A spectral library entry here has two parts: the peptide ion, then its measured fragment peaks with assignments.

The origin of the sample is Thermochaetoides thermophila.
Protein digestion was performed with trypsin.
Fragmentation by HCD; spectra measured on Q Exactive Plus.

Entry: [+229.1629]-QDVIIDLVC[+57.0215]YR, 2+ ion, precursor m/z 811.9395
112.087 | 3 <imm. R-17>
120.080 | 2
133.043 | 6 <imm. C(cam)>
136.075 | 7 <imm. Y>
158.092 | 6 <y1-17>
173.149 | 4
173.468 | 5
175.119 | 26 <y1>
176.159 | 3
188.159 | 3
206.092 | 3
229.118 | 5 <int. ID>
230.170 | 37 <tag ion>
247.196 | 3
248.180 | 6
296.105 | 7 <int. C[+57.0215]Y-28>
321.155 | 9 <y2-17>
324.100 | 4 <int. C[+57.0215]Y>
328.186 | 2 <int. DVI>
330.233 | 15 <a1>
338.181 | 8 <y2>
342.201 | 5 <int. IID>
358.228 | 28 <b1>
376.238 | 3
376.275 | 4
399.749 | 3
401.270 | 4
441.270 | 3 <int. DVII>
457.262 | 3
463.176 | 2
473.254 | 80 <b2>
481.185 | 20 <y3-17>
498.212 | 8 <y3>
513.803 | 3
544.328 | 5 <a3>
567.810 | 3
572.323 | 40 <b3>
580.254 | 3 <y4-17>
597.281 | 5 <y4>
657.411 | 5 <a4>
685.407 | 44 <b4>
710.364 | 100 <y5>
766.437 | 10
790.929 | 3
791.432 | 3
798.492 | 18 <b5>
802.936 | 6 <parent-18^2+>
803.432 | 17 <parent-17^2+>
808.363 | 4 <y6-17>
825.390 | 14 <y6>
896.495 | 3 <b6-17>
913.518 | 87 <b6>
938.475 | 18 <y7>
1026.602 | 24 <b7>
1051.559 | 22 <y8>
1125.672 | 16 <b8>
1150.627 | 36 <y9>
1194.688 | 3
1265.654 | 20 <y10>
1285.698 | 4 <b9>
1393.710 | 6
1464.752 | 3
1465.750 | 14
1466.753 | 20
Match probability: 99%

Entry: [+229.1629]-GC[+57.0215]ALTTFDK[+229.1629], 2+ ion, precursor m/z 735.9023
110.071 | 7
120.080 | 4 <imm. F>
136.075 | 5
149.527 | 4
149.539 | 7
149.546 | 13
149.552 | 17
149.559 | 26
149.565 | 12
149.572 | 8
149.578 | 6
149.584 | 4
173.149 | 4
173.466 | 15
175.119 | 8
176.159 | 5
188.159 | 5
230.170 | 84 <tag ion>
248.180 | 27
287.190 | 10 <b1>
330.270 | 5
358.228 | 5
369.224 | 4
375.271 | 4
376.275 | 79 <y1>
419.227 | 9 <a2>
447.221 | 13 <b2>
449.556 | 4
458.279 | 4
466.276 | 17
490.262 | 12 <a3>
491.303 | 9 <y2>
518.257 | 27 <b3>
603.347 | 10 <a4>
631.341 | 29 <b4>
638.368 | 13 <y3>
704.411 | 19
705.398 | 5
713.891 | 14
726.898 | 9 <parent-18^2+>
727.397 | 13 <parent-17^2+>
732.390 | 22 <b5>
739.415 | 19 <y4>
789.411 | 3
801.447 | 3
805.440 | 4 <a6>
815.424 | 6 <b6-18>
833.439 | 17 <b6>
840.464 | 31 <y5>
905.480 | 4
953.549 | 14 <y6>
980.502 | 7 <b7>
983.497 | 4
1024.582 | 10 <y7>
1095.531 | 52 <b8>
1113.539 | 13
1184.622 | 8 <y8>
1241.631 | 15
1270.652 | 4
1278.646 | 3
1295.652 | 12
1297.664 | 8
1312.675 | 37
1313.673 | 100
Match probability: 99%